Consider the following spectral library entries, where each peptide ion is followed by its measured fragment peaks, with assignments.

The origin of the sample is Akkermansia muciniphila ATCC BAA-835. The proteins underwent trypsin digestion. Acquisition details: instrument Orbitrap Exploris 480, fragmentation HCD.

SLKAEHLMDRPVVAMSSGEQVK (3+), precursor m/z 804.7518
• pic 129.102 / 95 "y1-H2O"
• pic 130.086 / 11 "y1-NH3"
• pic 147.113 / 18 "y1"
• pic 173.128 / 28 "a2"
• pic 175.119 / 10
• pic 203.085 / 8 "int. AM"
• pic 244.166 / 8
• pic 246.182 / 16 "y2"
• pic 316.169 / 9
• pic 374.241 / 10 "y3"
• pic 382.243 / 8 "b4-H2O"
• pic 400.255 / 19 "b4"
• pic 529.296 / 20 "b5"
• pic 559.263 / 14
• pic 591.305 / 17 "b10++"
• pic 658.334 / 10
• pic 666.360 / 15 "b6"
• pic 676.333 / 10
• pic 689.870 / 13
• pic 694.376 / 22 "y13++"
• pic 695.352 / 17
• pic 734.378 / 8 "y7"
• pic 738.044 / 70 "y20+++"
• pic 738.902 / 14 "b13++"
• pic 774.410 / 20 "b14++"
• pic 774.923 / 12
• pic 775.742 / 14 "y21+++"
• pic 779.443 / 12 "b7"
• pic 782.895 / 97
• pic 786.408 / 17
• pic 795.389 / 13
• pic 795.904 / 15
• pic 798.751 / 20 "prec-H2O+++"
• pic 799.073 / 20 "prec-NH3+++"
• pic 799.392 / 39
• pic 799.698 / 65
• pic 817.406 / 27 "y15++"
• pic 850.337 / 48
• pic 865.417 / 12 "y8"
• pic 873.941 / 37 "y16++"
• pic 883.445 / 9 "b16++"
• pic 914.424 / 9
• pic 919.939 / 8
• pic 936.441 / 10 "y9"
• pic 942.476 / 55 "y17++"
• pic 955.480 / 15 "b18++"
• pic 1007.002 / 40 "y18++"
• pic 1007.983 / 9
• pic 1015.474 / 12
• pic 1020.009 / 28 "b19++"
• pic 1025.508 / 10 "b9"
• pic 1028.519 / 12
• pic 1033.509 / 11 "y19-H2O++"
• pic 1042.520 / 100 "y19++"
• pic 1084.041 / 44 "b20++"
• pic 1084.527 / 35
• pic 1106.564 / 29 "y20++"
• pic 1107.052 / 25
• pic 1133.567 / 22 "b21++"
• pic 1177.515 / 11
• pic 1178.526 / 15
• pic 1179.522 / 17
• pic 1231.634 / 10 "y12"
• pic 1292.608 / 13
Est. probability: 99%

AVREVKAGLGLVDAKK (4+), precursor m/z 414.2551
• pic 104.017 / 4
• pic 110.071 / 10
• pic 129.102 / 40 "y1-H2O"
• pic 143.118 / 16 "a2"
• pic 147.113 / 8 "y1"
• pic 171.112 / 7 "b2"
• pic 173.128 / 9
• pic 173.625 / 7 "y3++"
• pic 175.120 / 4
• pic 181.097 / 11
• pic 185.165 / 9
• pic 200.139 / 5
• pic 209.091 / 8
• pic 226.155 / 9
• pic 244.096 / 4
• pic 244.165 / 100
• pic 275.208 / 4 "y2"
• pic 280.674 / 5 "y5++"
• pic 299.170 / 5 "int. AGLG"
• pic 313.672 / 28
• pic 338.182 / 7
• pic 346.244 / 9 "y3"
• pic 358.208 / 6
• pic 387.227 / 5
• pic 387.560 / 6
• pic 390.211 / 10
• pic 406.245 / 4 "b8++"
• pic 419.574 / 6
• pic 427.270 / 4
• pic 448.788 / 6
• pic 453.912 / 4
• pic 456.258 / 6 "b4"
• pic 461.271 / 37 "y4"
• pic 463.765 / 4
• pic 477.297 / 17 "y10-H2O++"
• pic 482.290 / 16 "b10-H2O++"
• pic 486.305 / 5
• pic 489.277 / 14
• pic 491.295 / 13 "b10++"
• pic 523.297 / 4
• pic 527.329 / 5 "a5"
• pic 531.807 / 8
• pic 533.839 / 33
• pic 536.229 / 8
• pic 538.832 / 9 "b11-H2O++"
• pic 547.836 / 12 "b11++"
• pic 555.324 / 13 "b5"
• pic 560.339 / 16 "y5"
• pic 563.819 / 4
• pic 564.783 / 4
• pic 571.817 / 6
• pic 572.343 / 7
• pic 580.333 / 15
• pic 615.346 / 20
• pic 620.351 / 4
• pic 626.334 / 11
• pic 628.859 / 9
• pic 654.887 / 4 "b13++"
• pic 680.361 / 6
• pic 683.417 / 8 "b6"
• pic 714.412 / 7
• pic 727.441 / 4
• pic 730.452 / 3 "y7"
• pic 740.443 / 5
Est. probability: 99%